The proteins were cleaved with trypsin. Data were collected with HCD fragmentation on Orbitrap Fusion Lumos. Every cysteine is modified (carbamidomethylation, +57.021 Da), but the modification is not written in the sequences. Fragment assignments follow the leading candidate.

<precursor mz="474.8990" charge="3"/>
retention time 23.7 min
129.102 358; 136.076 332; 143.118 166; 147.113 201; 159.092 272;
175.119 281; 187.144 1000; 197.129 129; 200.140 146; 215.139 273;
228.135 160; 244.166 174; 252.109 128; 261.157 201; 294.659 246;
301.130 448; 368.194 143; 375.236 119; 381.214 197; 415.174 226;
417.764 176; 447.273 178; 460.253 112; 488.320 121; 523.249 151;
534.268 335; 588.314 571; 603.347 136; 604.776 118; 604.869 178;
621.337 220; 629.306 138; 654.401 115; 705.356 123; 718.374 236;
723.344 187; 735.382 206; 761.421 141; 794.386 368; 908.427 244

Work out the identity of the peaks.
147.113 is y1 +K, 261.157 is y2 +N, 534.268 is y4 +SW, 794.386 is y6 +PY, 908.427 is y7 +N, 523.249 is y8²⁺ +H, 604.776 is y9²⁺ +Y, 215.139 is b2 +TL, 629.306 is b5 +YHN, 129.102 is y1-H2O, 197.129 is b2-H2O, 187.144 is a2, 252.109 is internal HN, 301.130 is internal YH, 415.174 is internal YHN, 136.076 is Y immonium, 159.092 is W immonium

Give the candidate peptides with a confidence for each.
TLYHNPYSWNK 99%

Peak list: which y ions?
y1, y2, y4, y6, y7, y8 and y9.